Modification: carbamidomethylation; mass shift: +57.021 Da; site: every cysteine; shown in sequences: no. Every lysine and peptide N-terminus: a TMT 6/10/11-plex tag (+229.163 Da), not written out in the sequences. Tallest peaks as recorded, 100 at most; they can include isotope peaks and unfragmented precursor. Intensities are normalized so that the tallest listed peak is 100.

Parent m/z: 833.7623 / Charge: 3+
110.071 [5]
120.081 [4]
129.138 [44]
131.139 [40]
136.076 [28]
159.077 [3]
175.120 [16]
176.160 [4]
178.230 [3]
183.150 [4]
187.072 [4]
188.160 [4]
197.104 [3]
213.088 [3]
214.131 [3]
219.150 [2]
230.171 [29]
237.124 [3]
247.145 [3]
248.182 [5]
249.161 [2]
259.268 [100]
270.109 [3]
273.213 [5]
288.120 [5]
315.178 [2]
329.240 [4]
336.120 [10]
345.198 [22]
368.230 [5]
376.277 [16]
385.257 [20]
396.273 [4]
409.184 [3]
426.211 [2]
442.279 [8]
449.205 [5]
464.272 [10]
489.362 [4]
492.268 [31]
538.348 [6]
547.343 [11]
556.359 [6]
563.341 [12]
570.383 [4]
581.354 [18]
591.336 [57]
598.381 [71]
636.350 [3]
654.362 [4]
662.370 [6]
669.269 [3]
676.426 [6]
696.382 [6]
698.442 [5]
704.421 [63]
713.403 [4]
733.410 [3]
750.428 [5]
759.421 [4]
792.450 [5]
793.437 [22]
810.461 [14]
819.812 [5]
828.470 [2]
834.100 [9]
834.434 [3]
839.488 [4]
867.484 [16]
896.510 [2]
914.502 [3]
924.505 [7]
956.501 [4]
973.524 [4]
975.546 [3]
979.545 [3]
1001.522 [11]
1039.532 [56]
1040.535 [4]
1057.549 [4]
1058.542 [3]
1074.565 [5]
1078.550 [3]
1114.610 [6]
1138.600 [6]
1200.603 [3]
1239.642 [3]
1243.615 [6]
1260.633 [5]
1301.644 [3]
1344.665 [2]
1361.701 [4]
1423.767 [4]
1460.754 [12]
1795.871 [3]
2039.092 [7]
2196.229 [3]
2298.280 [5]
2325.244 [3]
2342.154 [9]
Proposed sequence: DFVLYGDVTGETYPDGRPIR (prob. 0.99)
Modified residues: only the fixed ones; Monoisotopic mass: 2498.2644 Da; Cleavages seen: 16 of 19; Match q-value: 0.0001; Measured neutral mass: 2498.265 Da
Peak identities:
- 120.081: Imm-F
- 129.138: tag reporter
- 131.139: tag reporter
- 136.076: Imm-Y
- 159.077: int TG
- 175.120: y1
- 187.072: int GE
- 213.088: int PD
- 214.131: int GR
- 219.150: int FV-CO
- 230.171: cleaved tag
- 247.145: int FV
- 270.109: int PDG
- 288.120: int TGE
- 336.120: int YGD
- 345.198: b1
- 368.230: y3-NH3
- 385.257: y3
- 426.211: int PDGR
- 449.205: int LYGD
- 464.272: a2
- 492.268: b2
- 563.341: a3
- 581.354: y5-NH3
- 591.336: b3
- 598.381: y5
- 636.350: int PDGRPI
- 676.426: a4
- 696.382: y6-NH3
- 704.421: b4
- 713.403: y6
- 792.450: y7-H2O
- 793.437: y7-NH3
- 810.461: y7
- 839.488: a5
- 867.484: b5
- 896.510: a6
- 924.505: b6
- 956.501: y8-NH3
- 973.524: y8
- 1039.532: b7
- 1040.535: b7 isotope
- 1057.549: y9-NH3
- 1074.565: y9
- 1138.600: b8
- 1239.642: b9
- 1243.615: y11-NH3
- 1260.633: y11
- 1344.665: y12-NH3
- 1460.754: y13
- 1795.871: y16

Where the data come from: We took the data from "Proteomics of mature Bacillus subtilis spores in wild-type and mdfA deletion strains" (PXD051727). Biological source: Bacillus subtilis PY79. Recorded for this sample: strain: PY79; material: mature spores; extract: high pH reversed-phase peptide fraction; fraction: 3. Digestion of the proteins employed trypsin. Mass spectrometer: Orbitrap Fusion.